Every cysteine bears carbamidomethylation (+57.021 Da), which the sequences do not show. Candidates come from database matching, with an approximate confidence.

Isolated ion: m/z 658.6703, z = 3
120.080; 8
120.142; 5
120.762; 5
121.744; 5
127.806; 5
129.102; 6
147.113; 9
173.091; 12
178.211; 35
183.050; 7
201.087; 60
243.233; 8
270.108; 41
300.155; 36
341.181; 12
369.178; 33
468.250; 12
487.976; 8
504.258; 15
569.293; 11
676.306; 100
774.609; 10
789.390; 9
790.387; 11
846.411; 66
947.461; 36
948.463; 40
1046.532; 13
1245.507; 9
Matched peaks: y1 = 147.113, y4 = 504.258, y6 = 676.306, y7 = 789.390, y8 = 846.411, y9 = 947.461, y10 = 1046.532, b2 = 201.087, b3 = 300.155, y1-H2O = 129.102, a2 = 173.091, internal PGD = 270.108, internal PGDV = 369.178, internal PGDVVT = 569.293, imm. F = 120.080, y9 M+1 = 948.463
First choice: AEVLFPGDVVTGLGDGNWK
Match confidence: 99%
Elemental formula: C90H136N22O28; Calculated monoisotopic mass: 1972.9894 Da; Matched intensity: 79%; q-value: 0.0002; Taxon: Trichoplusia ni; Residues whose order the peaks leave open: A1-E2, L4-V9, G14-D15, G16-W18

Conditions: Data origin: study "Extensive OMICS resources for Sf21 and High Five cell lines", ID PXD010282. The study's record names Spodoptera frugiperda and Trichoplusia ni. Sample conditions: strain: High Five; material: cells; extract: tryptic peptides, high pH reversed-phase prefractionated; method: MaxQuant Andromeda peak list, HCD FTMS. Proteins were digested with trypsin. Processing: isotope clusters collapsed and converted to charge 1; other peaks left as measured.